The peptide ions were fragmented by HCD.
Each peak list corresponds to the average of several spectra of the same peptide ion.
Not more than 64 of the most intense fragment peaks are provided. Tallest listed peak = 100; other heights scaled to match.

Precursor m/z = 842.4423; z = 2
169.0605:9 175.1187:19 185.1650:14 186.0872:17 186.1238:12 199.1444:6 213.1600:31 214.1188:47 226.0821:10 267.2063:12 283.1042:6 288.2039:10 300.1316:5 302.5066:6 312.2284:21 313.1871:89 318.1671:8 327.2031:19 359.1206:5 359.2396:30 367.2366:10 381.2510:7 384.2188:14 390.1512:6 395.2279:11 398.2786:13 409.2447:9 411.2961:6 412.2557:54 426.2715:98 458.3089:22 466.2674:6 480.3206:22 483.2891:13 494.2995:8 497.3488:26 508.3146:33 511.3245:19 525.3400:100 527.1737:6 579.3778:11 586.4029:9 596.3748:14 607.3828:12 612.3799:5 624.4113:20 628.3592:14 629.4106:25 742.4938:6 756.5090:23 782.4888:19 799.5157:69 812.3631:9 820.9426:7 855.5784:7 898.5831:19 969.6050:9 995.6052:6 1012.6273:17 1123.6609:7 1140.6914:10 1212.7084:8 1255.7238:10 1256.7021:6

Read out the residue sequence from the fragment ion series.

Converting the precursor at m/z 842.4423 (2+) to neutral mass gives 1682.870 Da.

y ions: C-terminus first, starting mass water plus a proton (19.018):
y1 175.1187: +156.1009 = R
y2 288.2039: +113.0852 = L/I
y3 359.2396: +71.0357 = A
y4 458.3089: +99.0693 = V
y5 629.4106: +171.1017 = K(+43.01)
y6 742.4938: +113.0832 = L/I
y7 799.5157: +57.0219 = G
y8 898.5831: +99.0674 = V
y9 1012.6273: +114.0442 = N
y10 1140.6914: +128.0641 = Q
y11 1255.7238: +115.0324 = D
Remainder from the last y ion to MH+: 428.15 = an open gap

b series from the N-terminal end, starting value H+ (1.007):
b2 186.0872: +185.0799 = a gap that may be A + N, or G + Q (this step gives no order)
b3 300.1316: +114.0444 = N

Between the cleavages of b 300.1316 and y 1255.7238, by the precursor mass: 129.03 = E

Sequence with mass gaps: <185.0799>NEDQNVGLK[Carbamyl]VALR. Read L as L or I.

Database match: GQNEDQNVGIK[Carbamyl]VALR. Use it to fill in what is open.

185.0799 = GQ (calculated 185.080)
Whole peptide: calculated 1682.870 Da, measured 1682.870.

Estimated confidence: near certain, 99%
Fragment annotation: {"799.5157": "y(7)", "359.2396": "y(3)", "629.4106": "y(5)", "458.3089": "y(4)", "898.5831": "y(8)", "782.4888": "y(7)-NH3", "175.1187": "y(1)", "1012.6273": "y(9)", "186.0872": "b(2)", "628.3592": "y(11)++", "384.2188": "internal-NVGI", "1140.6914": "y(10)", "1255.7238": "y(11)", "288.2039": "y(2)", "169.0605": "b(2)-NH3", "1123.6609": "y(10)-NH3", "742.4938": "y(6)", "283.1042": "b(3)-NH3", "995.6052": "y(9)-NH3", "527.1737": "b(5)-NH3", "300.1316": "b(3)", "359.1206": "internal-NED", "612.3799": "y(5)-NH3"}